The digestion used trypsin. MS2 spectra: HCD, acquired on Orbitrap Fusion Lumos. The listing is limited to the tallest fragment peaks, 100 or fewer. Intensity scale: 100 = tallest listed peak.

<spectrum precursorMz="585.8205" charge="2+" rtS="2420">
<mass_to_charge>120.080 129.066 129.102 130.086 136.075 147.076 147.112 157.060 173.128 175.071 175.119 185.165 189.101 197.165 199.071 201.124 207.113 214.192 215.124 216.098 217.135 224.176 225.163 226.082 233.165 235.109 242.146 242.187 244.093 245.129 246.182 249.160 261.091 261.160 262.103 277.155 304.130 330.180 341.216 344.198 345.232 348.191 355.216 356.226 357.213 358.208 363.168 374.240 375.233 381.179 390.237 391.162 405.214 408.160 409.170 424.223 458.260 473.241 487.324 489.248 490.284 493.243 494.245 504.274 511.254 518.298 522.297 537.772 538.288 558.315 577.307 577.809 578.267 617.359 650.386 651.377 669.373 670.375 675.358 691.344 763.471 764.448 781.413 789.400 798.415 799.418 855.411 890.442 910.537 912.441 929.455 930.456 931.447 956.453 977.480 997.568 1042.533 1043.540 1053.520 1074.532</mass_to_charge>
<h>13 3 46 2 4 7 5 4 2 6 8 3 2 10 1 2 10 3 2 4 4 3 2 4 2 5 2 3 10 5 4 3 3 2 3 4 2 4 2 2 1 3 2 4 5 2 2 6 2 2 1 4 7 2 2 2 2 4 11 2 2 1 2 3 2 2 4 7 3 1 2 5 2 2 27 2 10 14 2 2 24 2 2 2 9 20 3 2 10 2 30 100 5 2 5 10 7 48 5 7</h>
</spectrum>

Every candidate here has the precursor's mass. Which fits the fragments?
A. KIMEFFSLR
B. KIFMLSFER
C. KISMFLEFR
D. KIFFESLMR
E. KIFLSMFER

Final answer: A, KIMEFFSLR. Matching b and y ions: 8 for A, 4 for B, 4 for C, 4 for D and 4 for E.

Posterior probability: 0.99
Matched peaks:
929.455  y(7)
120.080  Imm-F
669.373  y(5)
798.415  y(6)
175.119  y(1)
1042.533  y(8)
522.297  y(4)
242.187  b(2)
214.192  a(2)
224.176  b(2)-H2O
225.163  b(2)-NH3
375.233  y(3)
912.441  y(7)-NH3
577.307  precursor-NH3^2
358.208  y(3)-NH3
355.216  b(3)-H2O
345.232  a(3)